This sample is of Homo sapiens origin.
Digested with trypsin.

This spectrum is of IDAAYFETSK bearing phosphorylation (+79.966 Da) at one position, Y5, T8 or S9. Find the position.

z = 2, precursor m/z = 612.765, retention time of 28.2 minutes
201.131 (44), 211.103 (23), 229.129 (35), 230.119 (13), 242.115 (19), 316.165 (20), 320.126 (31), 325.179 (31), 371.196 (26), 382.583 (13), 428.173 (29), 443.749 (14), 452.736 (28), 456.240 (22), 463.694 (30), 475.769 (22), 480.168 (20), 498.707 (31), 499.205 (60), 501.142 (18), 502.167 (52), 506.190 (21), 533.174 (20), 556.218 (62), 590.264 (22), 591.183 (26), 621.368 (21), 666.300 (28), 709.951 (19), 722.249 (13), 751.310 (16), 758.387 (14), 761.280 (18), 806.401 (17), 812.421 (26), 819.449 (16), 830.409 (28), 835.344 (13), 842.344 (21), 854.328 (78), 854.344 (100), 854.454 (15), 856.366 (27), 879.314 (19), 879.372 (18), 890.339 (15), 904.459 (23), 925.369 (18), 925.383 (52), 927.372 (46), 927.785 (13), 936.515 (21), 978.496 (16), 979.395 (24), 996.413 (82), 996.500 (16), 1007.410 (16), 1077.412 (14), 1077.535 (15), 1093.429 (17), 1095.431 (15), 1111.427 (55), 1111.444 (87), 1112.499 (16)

The answer is Y5, corresponding to IDAAY[+79.9663]FETSK. The assignment to Y5 agrees with b(6) at 761.280 and b(7) at 890.339, while the assignment to T8 does not. b(6) at 761.280 and b(7) at 890.339 can be explained by Y5 but not by S9.

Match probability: 98%
Annotated peaks:
371.196  b(4)
498.707  y(8)++
556.218  y(9)++
591.183  internal AY[+79.9663]FE
761.280  b(6)
854.328  y(6)
890.339  b(7)
925.369  y(7)
979.395  y(8)-NH3
996.413  y(8)
1093.429  y(9)-H2O
1111.427  y(9)